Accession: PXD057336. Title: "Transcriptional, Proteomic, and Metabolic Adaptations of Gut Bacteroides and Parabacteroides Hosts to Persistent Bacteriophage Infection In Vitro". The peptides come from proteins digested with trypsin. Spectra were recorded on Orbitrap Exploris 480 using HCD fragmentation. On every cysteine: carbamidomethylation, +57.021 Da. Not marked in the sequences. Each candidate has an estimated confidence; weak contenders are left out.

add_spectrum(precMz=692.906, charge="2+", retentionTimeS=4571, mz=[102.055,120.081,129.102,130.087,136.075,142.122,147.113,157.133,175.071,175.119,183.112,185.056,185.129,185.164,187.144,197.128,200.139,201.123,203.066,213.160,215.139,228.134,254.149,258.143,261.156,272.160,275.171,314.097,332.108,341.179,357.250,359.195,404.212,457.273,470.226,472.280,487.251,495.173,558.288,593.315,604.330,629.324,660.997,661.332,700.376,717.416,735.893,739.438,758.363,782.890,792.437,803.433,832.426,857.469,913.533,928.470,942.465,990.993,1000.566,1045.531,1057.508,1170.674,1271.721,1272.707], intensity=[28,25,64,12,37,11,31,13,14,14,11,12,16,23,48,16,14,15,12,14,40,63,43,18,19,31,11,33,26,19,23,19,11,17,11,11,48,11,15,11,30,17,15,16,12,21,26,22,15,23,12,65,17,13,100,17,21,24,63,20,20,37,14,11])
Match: ITGLSPVISIEQK
How sure: 0.99
Competing matches: n/a
Molecular formula: C62H109N15O20 | Explained intensity: 43% | Backbone bonds with an ion: 10 of 12 | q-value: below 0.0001
Assigned peaks:
- 913.533: y8+
- 129.102: y1-H2O+
- 1000.566: y9+
- 187.144: a2+
- 254.149: b3-H2O+
- 215.139: b2+
- 1170.674: y11+
- 147.113: y1+
- 272.160: b3+
- 604.330: y5+
- 102.055: E immonium
- 717.416: y6+
- 359.195: internal TGLS
- 258.143: y2-NH3+
- 457.273: y8++
- 197.128: b2-H2O+
- 1271.721: y12+
- 130.087: y1-NH3+
- 275.171: y2+
- 472.280: b5+
- 404.212: y3+
Looks chimeric with: DSEYLATLKEGIEAAPENK (3+, m/z 693.34): b2+ 203.066, y2+ 261.156, b3+ 332.108, y4+ 487.251, b4+ 495.173, y5+ 558.288, y6+ 629.324, y7+ 758.363, y9+ 928.470, y10+ 1057.508